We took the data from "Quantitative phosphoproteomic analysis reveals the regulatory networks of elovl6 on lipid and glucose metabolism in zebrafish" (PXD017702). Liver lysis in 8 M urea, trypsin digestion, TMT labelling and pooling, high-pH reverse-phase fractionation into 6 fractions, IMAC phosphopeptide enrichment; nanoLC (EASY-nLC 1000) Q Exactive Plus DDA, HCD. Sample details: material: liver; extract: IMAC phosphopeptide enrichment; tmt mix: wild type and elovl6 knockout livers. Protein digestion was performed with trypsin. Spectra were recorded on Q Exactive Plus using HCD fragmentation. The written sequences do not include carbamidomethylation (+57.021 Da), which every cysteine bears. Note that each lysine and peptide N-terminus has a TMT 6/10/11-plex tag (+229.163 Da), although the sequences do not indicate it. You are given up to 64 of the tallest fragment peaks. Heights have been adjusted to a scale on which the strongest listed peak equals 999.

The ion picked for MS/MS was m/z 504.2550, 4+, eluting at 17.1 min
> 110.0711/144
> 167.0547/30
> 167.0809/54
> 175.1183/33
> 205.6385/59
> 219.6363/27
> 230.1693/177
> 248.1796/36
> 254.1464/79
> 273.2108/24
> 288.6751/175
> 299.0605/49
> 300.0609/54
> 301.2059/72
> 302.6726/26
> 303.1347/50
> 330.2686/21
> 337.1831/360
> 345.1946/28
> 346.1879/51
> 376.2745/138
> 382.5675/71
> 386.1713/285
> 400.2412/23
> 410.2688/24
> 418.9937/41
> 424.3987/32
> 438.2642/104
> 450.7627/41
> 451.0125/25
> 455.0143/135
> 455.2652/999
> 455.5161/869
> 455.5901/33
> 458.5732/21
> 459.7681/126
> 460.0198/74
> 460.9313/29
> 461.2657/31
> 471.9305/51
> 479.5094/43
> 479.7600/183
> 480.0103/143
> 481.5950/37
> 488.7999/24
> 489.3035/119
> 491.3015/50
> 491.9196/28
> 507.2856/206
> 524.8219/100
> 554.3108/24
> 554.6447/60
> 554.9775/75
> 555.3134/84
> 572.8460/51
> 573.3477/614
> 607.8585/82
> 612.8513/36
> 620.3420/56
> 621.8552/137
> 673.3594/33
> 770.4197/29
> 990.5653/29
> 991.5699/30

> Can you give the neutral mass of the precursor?
(m/z − 1.00728) × 4 = 2012.991 Da.

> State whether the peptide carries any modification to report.
Modified: yes (phosphorylation on S3 and phosphorylation on S5).

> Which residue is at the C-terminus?
K, that is, lysine.

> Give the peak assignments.
376.27 is y1; 491.30 is y2; 620.34 is y3; 489.30 is y4^2; 524.82 is y5^2; 573.35 is y6^2; 382.57 is y6^3; 301.21 is b1; 438.26 is b2; 219.64 is b2^2; 303.13 is b3^2; 607.86 is y7-H3PO4^2; 507.29 is b3-H3PO4; 254.15 is b3-H3PO4^2; 302.67 is b4-H3PO4^2; 386.17 is b5-H3PO4^2; 273.21 is a1; 410.27 is a2; 479.76 is parent-H3PO4^4; 770.42 is int. PAKED; 110.07 is imm(H); 230.17 is tag ion; 480.01 is parent-H3PO4^4 13C

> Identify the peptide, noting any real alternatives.
  AHS(ph)PS(ph)PAKEDK (prob. 99%)

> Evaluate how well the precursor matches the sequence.
The error is -1.6 ppm, given a calculated m/z of 504.2558.

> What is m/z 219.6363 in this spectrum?
The ion b2^2 accounts for m/z 219.6363: the first 2 residues (AH), charge 2+.

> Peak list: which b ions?
b1, b2 and b3.